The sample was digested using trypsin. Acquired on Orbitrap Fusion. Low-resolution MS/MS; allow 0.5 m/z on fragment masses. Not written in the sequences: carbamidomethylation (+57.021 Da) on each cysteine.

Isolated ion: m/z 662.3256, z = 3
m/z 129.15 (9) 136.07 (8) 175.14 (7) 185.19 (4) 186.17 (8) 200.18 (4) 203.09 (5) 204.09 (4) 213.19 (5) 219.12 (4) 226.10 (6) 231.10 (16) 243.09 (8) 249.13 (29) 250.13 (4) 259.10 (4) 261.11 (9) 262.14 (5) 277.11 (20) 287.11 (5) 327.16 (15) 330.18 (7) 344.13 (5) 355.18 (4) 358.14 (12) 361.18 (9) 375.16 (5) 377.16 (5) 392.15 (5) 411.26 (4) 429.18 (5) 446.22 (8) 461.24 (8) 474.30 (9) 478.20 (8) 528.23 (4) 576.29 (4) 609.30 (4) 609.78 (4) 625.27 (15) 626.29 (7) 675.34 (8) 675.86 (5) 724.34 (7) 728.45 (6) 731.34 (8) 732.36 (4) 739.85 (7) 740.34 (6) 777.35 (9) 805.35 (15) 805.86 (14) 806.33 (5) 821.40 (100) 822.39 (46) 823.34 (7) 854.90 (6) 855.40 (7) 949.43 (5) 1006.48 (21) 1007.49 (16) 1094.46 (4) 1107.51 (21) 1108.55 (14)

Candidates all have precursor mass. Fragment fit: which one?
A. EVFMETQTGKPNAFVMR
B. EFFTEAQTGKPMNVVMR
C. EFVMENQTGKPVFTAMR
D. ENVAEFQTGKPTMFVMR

C, EFVMENQTGKPVFTAMR. Match counts for b and y ions: 8 for A, 6 for B, 15 for C and 4 for D.

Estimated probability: 99%
Peak annotations: y7 821.40; y7 M+1 822.39; a2 249.13; y9 1006.48; y10 1107.51; b2 277.11; y9 M+1 1007.49; y5 625.27; y10 M+1 1108.55; y14++ 805.86; b3-H2O 358.14; y4-NH3 461.24; y4 478.20; y12++ 675.34; y13++ 739.85; y1 175.14; y5 M+1 626.29; y6 724.34; y15++ 854.90; y8 949.43; y3 377.16; b2-H2O 259.10; y7++ 411.26